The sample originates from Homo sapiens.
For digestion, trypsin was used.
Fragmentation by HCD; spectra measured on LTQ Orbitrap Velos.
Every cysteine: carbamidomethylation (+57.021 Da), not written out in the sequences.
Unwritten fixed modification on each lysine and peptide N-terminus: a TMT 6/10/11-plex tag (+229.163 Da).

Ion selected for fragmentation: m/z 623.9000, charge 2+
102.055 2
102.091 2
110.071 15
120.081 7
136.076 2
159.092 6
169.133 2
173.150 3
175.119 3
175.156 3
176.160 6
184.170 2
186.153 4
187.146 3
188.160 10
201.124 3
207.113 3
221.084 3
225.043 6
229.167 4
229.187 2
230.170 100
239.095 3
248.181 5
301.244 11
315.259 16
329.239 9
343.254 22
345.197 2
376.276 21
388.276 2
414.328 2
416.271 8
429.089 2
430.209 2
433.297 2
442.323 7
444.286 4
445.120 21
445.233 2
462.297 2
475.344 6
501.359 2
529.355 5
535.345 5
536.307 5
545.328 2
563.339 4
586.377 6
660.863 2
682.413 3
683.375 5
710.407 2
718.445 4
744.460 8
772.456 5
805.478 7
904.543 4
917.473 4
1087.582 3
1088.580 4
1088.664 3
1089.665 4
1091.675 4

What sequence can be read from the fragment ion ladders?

Given a precursor m/z of 623.9000 and a charge of 2+, the neutral mass equals 1245.785 Da.

The y ions, taken from the C-terminus, build up from water plus a proton (19.018):
y1 376.276: +357.258 = K(+229.16)
y2 475.344: +99.068 = V
y4 718.445: +243.101 = perhaps D + Q, or E + N, or G + W (order unknown)
y5 805.478: +87.033 = S
y6 904.543: +99.065 = V
How far from the last y ion to MH+? 342.25 = L/I with the terminal +229.16

b series | from N-terminus | start H+ (1.007):
b1 343.254: +342.247 = L/I with the terminal +229.16
b2 442.323: +99.069 = V
b3 529.355: +87.032 = S
b4 586.377: +57.022 = G
b5 772.456: +186.079 = W
Remainder from the last b ion to MH+ minus water: 456.33 = perhaps K(+229.16) + V (order unknown)

Peptide matched to the spectrum: LVSGWVK, computed mass 1245.785 Da. Telling L from I takes more than these masses.

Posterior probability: 99%
Identified fragments: 376.276 = y1, 475.344 = y2, 718.445 = y4, 805.478 = y5, 904.543 = y6, 343.254 = b1, 442.323 = b2, 529.355 = b3, 586.377 = b4, 772.456 = b5, 315.259 = a1, 414.328 = a2, 501.359 = a3, 744.460 = a5, 430.209 = internal VSGW, 159.092 = W immonium, 230.170 = intact tag